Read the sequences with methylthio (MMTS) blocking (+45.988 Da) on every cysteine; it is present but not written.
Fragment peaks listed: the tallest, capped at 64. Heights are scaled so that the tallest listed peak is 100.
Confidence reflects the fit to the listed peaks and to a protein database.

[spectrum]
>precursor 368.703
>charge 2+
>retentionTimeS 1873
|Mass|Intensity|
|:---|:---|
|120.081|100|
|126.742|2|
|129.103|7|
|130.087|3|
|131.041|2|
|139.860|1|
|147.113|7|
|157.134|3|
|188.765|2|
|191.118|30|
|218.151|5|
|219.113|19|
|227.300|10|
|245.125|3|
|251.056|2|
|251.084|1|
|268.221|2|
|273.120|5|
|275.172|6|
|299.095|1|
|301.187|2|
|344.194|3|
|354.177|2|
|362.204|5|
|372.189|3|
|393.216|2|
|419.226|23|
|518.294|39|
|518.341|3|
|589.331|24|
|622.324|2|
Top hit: FAVGSGAK
Confidence in the match: 99%
PTMs: none
Monoisotopic mass: 735.3915 Da
Bonds covered: 7 of 7
Order not shown by the fragments: none
Explained peaks: 120.081 [immonium F], 129.103 [y1-18], 130.087 [y1-17], 147.113 [y1], 191.118 [a2], 218.151 [y2], 219.113 [b2], 273.120 [internal GSGA], 275.172 [y3], 344.194 [y4-18], 362.204 [y4], 419.226 [y5], 518.294 [y6], 589.331 [y7]

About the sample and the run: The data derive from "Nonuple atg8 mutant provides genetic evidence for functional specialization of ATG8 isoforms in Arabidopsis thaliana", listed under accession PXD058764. Organism: Arabidopsis thaliana. Protease: trypsin. Instrument and fragmentation method: Orbitrap Exploris 480, HCD.